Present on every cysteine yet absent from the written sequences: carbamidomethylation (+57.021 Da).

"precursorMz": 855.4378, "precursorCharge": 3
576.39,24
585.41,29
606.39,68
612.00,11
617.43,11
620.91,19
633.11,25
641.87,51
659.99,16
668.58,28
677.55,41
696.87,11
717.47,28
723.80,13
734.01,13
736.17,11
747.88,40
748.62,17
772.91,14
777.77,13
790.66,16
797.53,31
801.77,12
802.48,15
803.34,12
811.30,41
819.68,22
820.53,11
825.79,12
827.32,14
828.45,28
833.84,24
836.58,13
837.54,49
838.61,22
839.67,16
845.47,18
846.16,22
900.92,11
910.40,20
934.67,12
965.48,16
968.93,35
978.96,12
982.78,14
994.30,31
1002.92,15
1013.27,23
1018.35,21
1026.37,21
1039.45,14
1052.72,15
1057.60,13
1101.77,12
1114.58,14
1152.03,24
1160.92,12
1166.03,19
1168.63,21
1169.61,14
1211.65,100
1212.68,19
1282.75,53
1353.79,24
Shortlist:
1. ELASRNITVNAIAPGFISTDMTDK, probability 0.99
Modifications: none
Error: -1.4 ppm
Intensity explained: 37%
Backbone bonds with an ion: 8 of 23
From protein: 3-oxoacyl-[acyl-carrier-protein] reductase FabG (fabG, P51831)
Organism: Bacillus subtilis
Neutral mass: 2563.292 Da
Marked peaks:
b(11)^2	585.41
y(11)^2	606.39
b(12)-H2O^2 or y(12)-H2O^2	633.11
y(12)^2 or b(12)^2	641.87
b(13)-H2O^2	668.58
b(13)^2	677.55
y(14)^2	734.01
y(7)	797.53
y(8)	910.40
y(9)	1057.60
b(21)^2	1101.77
y(10)	1114.58
y(11)	1211.65
y(11) M+1	1212.68
b(12) or y(12)	1282.75
b(13)	1353.79

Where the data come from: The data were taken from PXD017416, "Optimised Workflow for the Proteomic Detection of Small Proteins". The sample was sourced from Bacillus subtilis subsp. subtilis str. 168. Conditions of this sample: strain: 168 trp+; material: cells (intracellular proteins); extract: Lys-C digest; method: LTQ Orbitrap Elite, CID. Fragmentation method: CID. Fragment m/z values are accurate only to about 0.5.